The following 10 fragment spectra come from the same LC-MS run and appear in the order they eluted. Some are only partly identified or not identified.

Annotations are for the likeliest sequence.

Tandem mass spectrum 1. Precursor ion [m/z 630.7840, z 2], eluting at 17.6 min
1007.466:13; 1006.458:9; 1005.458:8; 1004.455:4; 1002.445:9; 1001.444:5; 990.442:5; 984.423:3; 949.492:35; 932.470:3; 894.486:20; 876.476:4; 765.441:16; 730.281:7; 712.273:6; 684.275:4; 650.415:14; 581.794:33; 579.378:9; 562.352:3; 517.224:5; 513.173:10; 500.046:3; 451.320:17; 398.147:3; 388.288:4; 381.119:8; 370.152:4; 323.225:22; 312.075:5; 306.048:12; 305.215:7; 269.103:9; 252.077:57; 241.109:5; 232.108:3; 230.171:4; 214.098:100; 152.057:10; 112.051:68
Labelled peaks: no assignments
Interpretation: unidentified
Measured neutral mass: 1259.553 Da

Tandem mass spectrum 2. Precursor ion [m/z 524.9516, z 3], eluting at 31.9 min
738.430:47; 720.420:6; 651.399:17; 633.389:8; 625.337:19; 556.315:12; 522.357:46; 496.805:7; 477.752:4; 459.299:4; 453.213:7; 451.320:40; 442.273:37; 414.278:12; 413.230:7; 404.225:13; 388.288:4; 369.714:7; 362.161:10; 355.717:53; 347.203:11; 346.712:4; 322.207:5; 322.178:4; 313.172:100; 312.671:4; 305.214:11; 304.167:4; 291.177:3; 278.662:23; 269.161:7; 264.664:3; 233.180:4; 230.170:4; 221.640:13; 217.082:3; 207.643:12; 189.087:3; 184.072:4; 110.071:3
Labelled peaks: no assignments
Interpretation: not identified
Measured neutral mass: 1571.833 Da

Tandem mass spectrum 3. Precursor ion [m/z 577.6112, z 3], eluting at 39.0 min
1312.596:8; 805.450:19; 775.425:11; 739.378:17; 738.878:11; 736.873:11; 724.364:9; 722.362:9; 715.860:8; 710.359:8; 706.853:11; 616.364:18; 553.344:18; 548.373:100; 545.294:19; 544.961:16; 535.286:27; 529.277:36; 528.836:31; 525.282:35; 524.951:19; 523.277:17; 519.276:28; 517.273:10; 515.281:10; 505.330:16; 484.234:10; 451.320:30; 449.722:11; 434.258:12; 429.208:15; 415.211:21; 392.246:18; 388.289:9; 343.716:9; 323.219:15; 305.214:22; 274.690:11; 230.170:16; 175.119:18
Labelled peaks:
548.373 → y2
451.320 → y1
305.214 → whole tag
323.219 → y3 2+
274.690 → y2 2+
Interpretation: [+304.2071]-NGWY[+79.9663]T[+79.9663]PPK[+304.2071]
Probability: 0.35
Lower-ranked matches: another sequence or form (0.65)
Measured neutral mass: 1729.812 Da

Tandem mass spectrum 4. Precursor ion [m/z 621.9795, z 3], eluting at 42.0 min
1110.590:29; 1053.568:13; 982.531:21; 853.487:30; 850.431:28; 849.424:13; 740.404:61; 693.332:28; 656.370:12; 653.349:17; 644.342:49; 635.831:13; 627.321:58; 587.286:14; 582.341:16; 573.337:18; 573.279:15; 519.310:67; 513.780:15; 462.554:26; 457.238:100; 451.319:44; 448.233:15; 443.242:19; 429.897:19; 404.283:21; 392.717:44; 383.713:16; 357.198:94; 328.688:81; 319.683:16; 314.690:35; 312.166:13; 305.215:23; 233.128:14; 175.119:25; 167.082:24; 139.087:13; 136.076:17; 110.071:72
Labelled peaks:
457.238 → b6 2+
357.198 → b4 2+
328.688 → b3 2+
110.071 → imm(H)
519.310 → b2
740.404 → y7-H3PO4
627.321 → y6-H3PO4
392.717 → b5 2+
853.487 → y8-H3PO4
1110.590 → y11-H3PO4
175.119 → y1
305.215 → whole tag
982.531 → y9-H3PO4
404.283 → b1
319.683 → b3-H2O 2+
383.713 → b5-H2O 2+
448.233 → b6-H2O 2+
513.780 → b7 2+
1053.568 → y10-H3PO4
312.166 → y3-NH3
656.370 → b3
Interpretation: [+304.2071]-VDHGAEIITQS[+79.9663]PGR
Probability: 0.85
Lower-ranked matches: [+304.2071]-VDHGAEIIT[+79.9663]QSPGR (0.10)
The doubt is over which residue is modified.
Elemental formula: C70[13C]7H128N21[15N]2O28P
Organism: Homo sapiens
Measured neutral mass: 1862.917 Da
Stretches of unproven order: I8-G13

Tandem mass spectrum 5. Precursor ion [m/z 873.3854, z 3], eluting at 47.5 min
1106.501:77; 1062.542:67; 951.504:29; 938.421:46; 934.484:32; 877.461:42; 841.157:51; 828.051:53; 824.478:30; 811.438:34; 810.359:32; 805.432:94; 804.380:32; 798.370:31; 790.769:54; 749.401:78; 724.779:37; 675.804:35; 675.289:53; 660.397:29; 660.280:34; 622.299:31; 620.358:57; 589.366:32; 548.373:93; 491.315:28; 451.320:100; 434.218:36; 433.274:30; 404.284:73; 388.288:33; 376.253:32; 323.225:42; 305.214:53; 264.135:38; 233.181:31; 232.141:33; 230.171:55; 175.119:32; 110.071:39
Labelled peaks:
451.320 → y1
1062.542 → y6
675.289 → a3
305.214 → whole tag
877.461 → y4
110.071 → imm(H)
376.253 → b1
Interpretation: [+304.2071]-AS[+79.9663]C[+57.0215]RC[+57.0215]ESGYTGQHC[+57.0215]EK[+304.2071]
Probability: 0.30
Lower-ranked matches: [+304.2071]-ASC[+57.0215]RC[+57.0215]ES[+79.9663]GYTGQHC[+57.0215]EK[+304.2071] (0.15); [+304.2071]-ASC[+57.0215]RC[+57.0215]ESGYT[+79.9663]GQHC[+57.0215]EK[+304.2071] (0.10); [+304.2071]-ASC[+57.0215]RC[+57.0215]ESGY[+79.9663]TGQHC[+57.0215]EK[+304.2071] (0.05); another sequence or form (0.40)
The doubt is over which residue is modified.
Measured neutral mass: 2617.134 Da

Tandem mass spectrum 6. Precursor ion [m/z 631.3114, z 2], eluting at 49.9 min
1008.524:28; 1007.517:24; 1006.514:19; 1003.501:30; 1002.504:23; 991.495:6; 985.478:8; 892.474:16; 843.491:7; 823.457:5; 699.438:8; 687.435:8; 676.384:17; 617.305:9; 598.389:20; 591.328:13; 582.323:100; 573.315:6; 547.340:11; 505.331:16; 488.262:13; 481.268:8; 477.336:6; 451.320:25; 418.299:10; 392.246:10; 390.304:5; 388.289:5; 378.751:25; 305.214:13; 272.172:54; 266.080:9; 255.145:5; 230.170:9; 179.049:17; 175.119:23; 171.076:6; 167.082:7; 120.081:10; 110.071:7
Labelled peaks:
582.323 → p-H3PO4 2+
272.172 → y2
175.119 → y1
676.384 → b3
892.474 → b5-H3PO4
488.262 → y4-H3PO4
305.214 → whole tag
547.340 → b2
120.081 → imm(F)
418.299 → b1
617.305 → y5-H3PO4
390.304 → a1
255.145 → y2-NH3
823.457 → b4
Interpretation: [+304.2071]-LEEFS[+79.9663]PR
Probability: 0.90
Elemental formula: C47[13C]7H86N11[15N]2O19P
Measured neutral mass: 1260.608 Da
Stretches of unproven order: none

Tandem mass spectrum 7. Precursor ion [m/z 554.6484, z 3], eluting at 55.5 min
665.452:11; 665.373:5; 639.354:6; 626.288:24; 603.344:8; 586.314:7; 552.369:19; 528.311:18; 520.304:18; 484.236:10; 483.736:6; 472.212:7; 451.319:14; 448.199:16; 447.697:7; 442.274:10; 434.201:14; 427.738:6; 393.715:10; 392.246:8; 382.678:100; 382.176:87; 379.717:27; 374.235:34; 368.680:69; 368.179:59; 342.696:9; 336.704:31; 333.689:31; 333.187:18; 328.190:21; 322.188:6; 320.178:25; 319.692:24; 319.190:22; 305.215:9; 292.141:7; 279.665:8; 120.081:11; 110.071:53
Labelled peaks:
110.071 → imm(H)
320.178 → b4-H3PO4 2+
552.369 → y2
451.319 → y1
120.081 → imm(F)
665.452 → y3
442.274 → b1
393.715 → b5-H3PO4 2+
305.215 → whole tag
639.354 → b4-H3PO4
Interpretation: [+304.2071]-HGAS[+79.9663]FIITK[+304.2071]
Probability: 0.90
Elemental formula: C61[13C]14H123N14[15N]4O21P
Organism: Homo sapiens
Measured neutral mass: 1660.923 Da
Stretches of unproven order: G2-I6

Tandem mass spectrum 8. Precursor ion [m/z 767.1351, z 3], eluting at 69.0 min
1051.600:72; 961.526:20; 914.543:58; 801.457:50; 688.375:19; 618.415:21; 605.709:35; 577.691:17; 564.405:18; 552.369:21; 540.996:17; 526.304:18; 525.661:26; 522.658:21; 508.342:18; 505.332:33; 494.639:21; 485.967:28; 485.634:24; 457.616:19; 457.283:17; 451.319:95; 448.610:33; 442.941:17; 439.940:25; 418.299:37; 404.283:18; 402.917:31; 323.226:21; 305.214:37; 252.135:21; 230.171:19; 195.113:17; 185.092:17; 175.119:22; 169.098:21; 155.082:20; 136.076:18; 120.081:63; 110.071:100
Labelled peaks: no assignments
Interpretation: none found
Measured neutral mass: 2298.383 Da

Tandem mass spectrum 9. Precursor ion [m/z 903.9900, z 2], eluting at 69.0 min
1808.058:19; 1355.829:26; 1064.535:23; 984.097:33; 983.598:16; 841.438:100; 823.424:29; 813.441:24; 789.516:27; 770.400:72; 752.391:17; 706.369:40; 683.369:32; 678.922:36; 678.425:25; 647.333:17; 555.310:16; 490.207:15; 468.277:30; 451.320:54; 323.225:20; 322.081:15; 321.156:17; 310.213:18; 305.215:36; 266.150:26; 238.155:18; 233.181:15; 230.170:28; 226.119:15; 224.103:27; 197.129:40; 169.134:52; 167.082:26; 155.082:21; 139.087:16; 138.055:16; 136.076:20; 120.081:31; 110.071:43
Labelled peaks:
770.400 → b4
451.320 → y1
305.215 → whole tag
683.369 → b3
468.277 → b1
136.076 → imm(Y)
752.391 → b4-H2O
555.310 → b2
Interpretation: [+304.2071]-YSQSDLEQTK[+304.2071]
Probability: 0.60
Lower-ranked matches: another sequence or form (0.40)
Measured neutral mass: 1805.965 Da

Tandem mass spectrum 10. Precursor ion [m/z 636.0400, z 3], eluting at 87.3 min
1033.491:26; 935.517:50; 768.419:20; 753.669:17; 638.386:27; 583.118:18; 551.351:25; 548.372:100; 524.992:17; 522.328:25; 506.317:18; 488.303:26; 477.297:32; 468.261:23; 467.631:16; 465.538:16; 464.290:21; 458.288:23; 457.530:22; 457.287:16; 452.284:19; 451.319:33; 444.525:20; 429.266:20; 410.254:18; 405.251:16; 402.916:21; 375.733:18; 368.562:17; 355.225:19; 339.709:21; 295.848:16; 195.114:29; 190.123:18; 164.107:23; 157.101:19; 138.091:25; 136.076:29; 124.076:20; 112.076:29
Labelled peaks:
548.372 → y2
935.517 → b6-H3PO4
451.319 → y1
638.386 → b3
1033.491 → b6
551.351 → b2
452.284 → b1
Interpretation: [+304.2071]-FVSIS[+79.9663]DLLVPK[+304.2071]
Probability: 0.70
Lower-ranked matches: another sequence or form (0.30)
Measured neutral mass: 1905.098 Da

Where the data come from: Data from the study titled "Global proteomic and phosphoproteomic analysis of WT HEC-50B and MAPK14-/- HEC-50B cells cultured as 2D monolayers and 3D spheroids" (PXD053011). The sample was obtained from Homo sapiens. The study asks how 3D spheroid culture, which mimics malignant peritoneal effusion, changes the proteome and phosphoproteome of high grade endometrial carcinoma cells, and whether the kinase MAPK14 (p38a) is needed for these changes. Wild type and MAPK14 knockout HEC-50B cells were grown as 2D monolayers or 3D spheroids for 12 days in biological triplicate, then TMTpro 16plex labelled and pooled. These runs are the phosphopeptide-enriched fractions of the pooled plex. Recorded for this sample: strain: HEC-50B; material: cells; time: 12 days culture; extract: phosphopeptides (Fe-NTA enrichment); mixed conditions: wild type and MAPK14 knockout, 2D monolayer and 3D spheroid; fraction: 1. For digestion, trypsin was used. Mass spectrometer Orbitrap Exploris 480, fragmentation HCD.